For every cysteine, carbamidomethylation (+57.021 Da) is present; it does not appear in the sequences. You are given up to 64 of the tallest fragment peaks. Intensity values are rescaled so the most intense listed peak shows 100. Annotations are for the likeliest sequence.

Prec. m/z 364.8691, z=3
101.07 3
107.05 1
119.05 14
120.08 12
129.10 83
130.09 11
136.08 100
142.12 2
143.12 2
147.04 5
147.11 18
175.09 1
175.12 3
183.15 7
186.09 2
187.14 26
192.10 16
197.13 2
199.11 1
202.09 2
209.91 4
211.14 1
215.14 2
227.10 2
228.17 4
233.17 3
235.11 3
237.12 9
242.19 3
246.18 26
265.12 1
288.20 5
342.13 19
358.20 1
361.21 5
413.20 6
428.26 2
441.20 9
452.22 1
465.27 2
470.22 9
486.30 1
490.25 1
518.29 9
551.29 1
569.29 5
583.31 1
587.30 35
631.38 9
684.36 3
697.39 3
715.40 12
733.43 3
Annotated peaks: y1 = 147.11; y2 = 246.18; y3 = 361.21; y4 = 490.25; y5 = 587.30; y6 = 715.40; y6^2 = 358.20; y8^2 = 465.27; b2 = 265.12; y1-H2O = 129.10; y1-NH3 = 130.09; y2-H2O = 228.17; y5-H2O = 569.29; y6-H2O = 697.39; a2 = 237.12; int TI-CO = 187.14; int TI-H2O = 197.13; int PE-CO = 199.11; int TI = 215.14; int PE = 227.10; int IK = 242.19; int PED = 342.13; int PEDV = 441.20; int KPED = 470.22; immonium Y = 136.08
Interpretation: YTIKPEDVK [0.99]
Precursor error: -0.7 ppm; Share of listed intensity explained: 76%; Bonds covered: 8 of 8; Protein: Acetyltransferase (CD630_17310, Q186T8); Residues: 139-147; Protein's organism: Clostridioides difficile; Neutral mass: 1091.585 Da; Residues the ladder does not order: none

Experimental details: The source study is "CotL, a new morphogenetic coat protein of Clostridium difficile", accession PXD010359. Material from Clostridioides difficile 630 was analysed. Sample details: strain: 630; material: spores; extract: total spore proteins, urea 8 M. The peptides result from digestion with trypsin. Instrument = Q Exactive HF; fragmentation = HCD.